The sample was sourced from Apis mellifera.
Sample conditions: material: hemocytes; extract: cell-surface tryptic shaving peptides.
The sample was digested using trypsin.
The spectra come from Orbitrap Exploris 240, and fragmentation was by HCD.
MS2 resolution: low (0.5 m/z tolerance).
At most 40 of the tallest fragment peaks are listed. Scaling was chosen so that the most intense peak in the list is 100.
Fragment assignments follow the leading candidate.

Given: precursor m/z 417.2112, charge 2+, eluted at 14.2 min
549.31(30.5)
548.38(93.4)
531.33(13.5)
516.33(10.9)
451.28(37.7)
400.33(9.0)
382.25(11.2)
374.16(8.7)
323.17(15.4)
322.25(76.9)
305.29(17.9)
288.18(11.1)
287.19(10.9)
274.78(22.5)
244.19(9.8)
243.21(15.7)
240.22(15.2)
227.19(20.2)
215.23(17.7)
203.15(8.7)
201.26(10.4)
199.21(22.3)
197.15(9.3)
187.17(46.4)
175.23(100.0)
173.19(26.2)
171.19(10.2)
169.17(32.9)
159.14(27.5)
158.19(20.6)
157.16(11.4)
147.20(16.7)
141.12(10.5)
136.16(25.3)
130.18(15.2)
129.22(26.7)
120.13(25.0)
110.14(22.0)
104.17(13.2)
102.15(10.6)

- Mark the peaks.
  175.23 y1 +R
322.25 y2 +F
451.28 y3 +E
548.38 y4 +P
274.78 y4++
187.17 b2 +EG
157.16 y1-H2O
158.19 y1-NH3
531.33 y4-NH3
169.17 b2-H2O
102.15 a1
159.14 a2
120.13 imm. F
549.31 y4 isotope

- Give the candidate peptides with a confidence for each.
  1. EGVPEFR (prob. 0.99)

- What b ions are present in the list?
  b2.